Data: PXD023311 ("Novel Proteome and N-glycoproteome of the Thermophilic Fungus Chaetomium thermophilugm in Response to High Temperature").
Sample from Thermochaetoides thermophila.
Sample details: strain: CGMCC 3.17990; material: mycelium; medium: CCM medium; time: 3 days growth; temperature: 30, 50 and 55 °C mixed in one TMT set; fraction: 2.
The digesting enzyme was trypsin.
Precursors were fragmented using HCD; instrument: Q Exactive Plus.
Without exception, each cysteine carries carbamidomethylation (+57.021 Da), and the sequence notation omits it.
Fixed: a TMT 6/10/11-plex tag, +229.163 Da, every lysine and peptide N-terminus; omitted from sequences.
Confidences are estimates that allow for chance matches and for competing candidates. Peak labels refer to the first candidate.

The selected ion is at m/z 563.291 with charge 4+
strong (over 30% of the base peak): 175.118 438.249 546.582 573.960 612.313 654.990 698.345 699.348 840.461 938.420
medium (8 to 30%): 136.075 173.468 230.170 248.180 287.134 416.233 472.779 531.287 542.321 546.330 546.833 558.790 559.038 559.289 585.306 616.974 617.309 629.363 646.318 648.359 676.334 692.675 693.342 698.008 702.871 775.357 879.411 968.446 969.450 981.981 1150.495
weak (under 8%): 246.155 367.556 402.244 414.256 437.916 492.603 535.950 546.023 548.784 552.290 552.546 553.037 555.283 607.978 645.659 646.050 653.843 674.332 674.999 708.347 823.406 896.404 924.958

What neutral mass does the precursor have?
2249.135 Da, obtained as 4 × (m/z − 1.00728).

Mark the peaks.
136.075 = immonium Y, 175.118 = y1, 230.170 = tag ion, 367.556 = b6+++, 402.244 = y3, 416.233 = b2, 438.249 = b8+++, 472.779 = b5++, 492.603 = b9+++, 531.287 = y4, 542.321 = b6-NH3++, 558.790 = precursor-H2O++++, 559.038 = precursor-NH3++++, 559.289 = precursor-NH3++++ M+1, 573.960 = b11+++, 612.313 = y13+++, 616.974 = b12+++, 617.309 = b12+++ M+1, 646.318 = y5, 648.359 = b8-NH3++, 654.990 = b13+++, 775.357 = y6, 924.958 = b12++, 938.420 = y7, 981.981 = b13++, 1150.495 = y9

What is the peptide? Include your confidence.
{"ADGNKRPDYEDENIR": "99%"}

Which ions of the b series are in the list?
b2, b5, b6, b8, b9, b11, b12 and b13.

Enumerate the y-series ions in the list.
y1, y3, y4, y5, y6, y7, y9 and y13.

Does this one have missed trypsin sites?
The count is 1, after K5.